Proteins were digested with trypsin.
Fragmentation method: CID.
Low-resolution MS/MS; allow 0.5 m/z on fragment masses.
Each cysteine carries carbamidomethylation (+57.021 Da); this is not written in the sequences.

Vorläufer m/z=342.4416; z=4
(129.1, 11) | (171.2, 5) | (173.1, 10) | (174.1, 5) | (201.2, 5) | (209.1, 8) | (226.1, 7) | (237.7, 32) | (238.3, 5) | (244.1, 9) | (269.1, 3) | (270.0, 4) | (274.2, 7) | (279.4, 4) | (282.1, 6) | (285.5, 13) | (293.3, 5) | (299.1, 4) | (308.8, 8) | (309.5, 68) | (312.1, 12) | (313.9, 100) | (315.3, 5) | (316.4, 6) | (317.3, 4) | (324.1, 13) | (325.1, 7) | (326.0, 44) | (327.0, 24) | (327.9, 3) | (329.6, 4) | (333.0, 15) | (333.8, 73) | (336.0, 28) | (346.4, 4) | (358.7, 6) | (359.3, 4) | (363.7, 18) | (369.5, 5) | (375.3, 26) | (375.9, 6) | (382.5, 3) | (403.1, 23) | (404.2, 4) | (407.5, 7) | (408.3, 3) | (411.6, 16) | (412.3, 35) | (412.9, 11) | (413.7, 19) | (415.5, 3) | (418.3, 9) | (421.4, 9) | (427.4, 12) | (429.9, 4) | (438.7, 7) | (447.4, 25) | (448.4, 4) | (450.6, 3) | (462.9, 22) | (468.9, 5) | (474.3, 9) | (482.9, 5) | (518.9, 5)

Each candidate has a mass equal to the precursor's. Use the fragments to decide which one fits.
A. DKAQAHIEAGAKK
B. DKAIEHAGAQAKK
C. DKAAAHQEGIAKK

Choice A (DKAQAHIEAGAKK).

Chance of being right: 0.99
What each peak is: 403.1 -> y_4 | 474.3 -> y_5 | 237.7 -> y_5++ | 427.4 -> y_8++ | 285.5 -> y_8+++ | 462.9 -> y_9++ | 244.1 -> b_2 | 326.0 -> b_6++ | 447.4 -> b_8++ | 418.3 -> y_12+++ or y_8-H2O++ | 404.2 -> y_4 13C